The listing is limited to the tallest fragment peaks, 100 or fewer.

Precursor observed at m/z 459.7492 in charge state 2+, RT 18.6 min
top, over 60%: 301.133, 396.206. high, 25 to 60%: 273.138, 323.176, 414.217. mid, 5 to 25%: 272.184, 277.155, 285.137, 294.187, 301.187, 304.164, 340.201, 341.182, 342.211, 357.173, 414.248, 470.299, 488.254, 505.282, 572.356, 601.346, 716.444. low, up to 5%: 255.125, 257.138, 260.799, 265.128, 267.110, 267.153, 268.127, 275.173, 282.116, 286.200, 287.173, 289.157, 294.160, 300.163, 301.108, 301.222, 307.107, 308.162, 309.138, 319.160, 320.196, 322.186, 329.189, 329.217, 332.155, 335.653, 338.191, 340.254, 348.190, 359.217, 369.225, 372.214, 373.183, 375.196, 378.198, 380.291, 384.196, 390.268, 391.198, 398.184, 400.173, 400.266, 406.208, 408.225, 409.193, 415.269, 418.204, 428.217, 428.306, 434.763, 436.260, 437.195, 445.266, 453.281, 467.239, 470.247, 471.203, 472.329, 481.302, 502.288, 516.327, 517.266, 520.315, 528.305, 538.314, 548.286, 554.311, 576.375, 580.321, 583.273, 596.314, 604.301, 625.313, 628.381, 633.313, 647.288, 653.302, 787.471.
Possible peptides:
- HYLPNKF, 75%
Precursor neutral mass: 917.484 Da
Peak labels: 396.206 b3-H2O, 301.133 b2, 414.217 b3, 273.138 a2, 505.282 y4, 294.187 y2, 277.155 y2-NH3, 340.201 int PNK, 488.254 y4-NH3, 601.346 y5-NH3, 391.198 y3-NH3, 408.225 y3, 625.313 b5

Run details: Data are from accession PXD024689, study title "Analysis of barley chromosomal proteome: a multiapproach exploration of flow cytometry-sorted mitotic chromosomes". Taxon: Hordeum vulgare. The study characterises the proteome of barley mitotic metaphase chromosomes purified by flow cytometric sorting, testing several nuclease-assisted protein extraction and peptide fractionation protocols. Enrichment of chromosomal proteins was assessed against the original root-tip homogenate and the chromosome-depleted fraction. Formaldehyde-fixed flow-sorted chromosomes were decrosslinked by heat, DNA digested by nuclease, proteins digested with trypsin in-gel or in-solution, peptides fractionated by SCX or reversed-phase microgradient, then nanoLC-MS/MS on a maXis UHR-Q-TOF, top-5 data-dependent CID. Recorded for this sample: strain: Morex. Digest: trypsin. Recorded on maXis.